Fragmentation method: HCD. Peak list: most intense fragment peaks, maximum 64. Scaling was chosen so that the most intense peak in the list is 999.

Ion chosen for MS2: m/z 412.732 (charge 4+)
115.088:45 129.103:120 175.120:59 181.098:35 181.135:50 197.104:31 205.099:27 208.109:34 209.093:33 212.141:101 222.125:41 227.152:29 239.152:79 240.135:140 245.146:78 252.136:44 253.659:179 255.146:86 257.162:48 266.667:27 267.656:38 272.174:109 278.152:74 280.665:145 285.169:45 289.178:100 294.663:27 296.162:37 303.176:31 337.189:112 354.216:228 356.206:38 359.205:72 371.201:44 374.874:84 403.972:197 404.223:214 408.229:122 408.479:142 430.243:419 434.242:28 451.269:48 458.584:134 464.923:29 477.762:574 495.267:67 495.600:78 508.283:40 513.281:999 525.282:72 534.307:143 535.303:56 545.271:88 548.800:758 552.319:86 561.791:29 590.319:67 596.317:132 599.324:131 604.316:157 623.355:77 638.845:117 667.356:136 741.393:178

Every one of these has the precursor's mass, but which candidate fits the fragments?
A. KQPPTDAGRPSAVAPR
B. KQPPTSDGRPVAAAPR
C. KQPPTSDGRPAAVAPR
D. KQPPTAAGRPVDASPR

Result: D, KQPPTAAGRPVDASPR.

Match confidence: high, 99%
Assignments: y1 175.120 | b2-H2O 239.152 | b2-NH3 240.135 | y2-NH3 255.146 | b2 257.162 | b5-H2O++ 267.656 | y2 272.174 | int(PPT-H2O) 278.152 | int(AGR) 285.169 | int(PPT) 296.162 | b9+++ 303.176 | b3-NH3 337.189 | b3 354.216 | int(AAGR) 356.206 | y3 359.205 | y7++ 371.201 | parent-H2O++++ 408.229 | parent-NH3++++ 408.479 | y4 430.243 | b4-NH3 434.242 | b4 451.269 | y9++ 477.762 | y10++ 513.281 | b5-H2O 534.307 | y5 545.271 | y11++ 548.800 | b5 552.319 | y12-H2O++ 590.319 | y12++ 599.324 | b6 623.355 | y13-H2O++ 638.845 | y7 741.393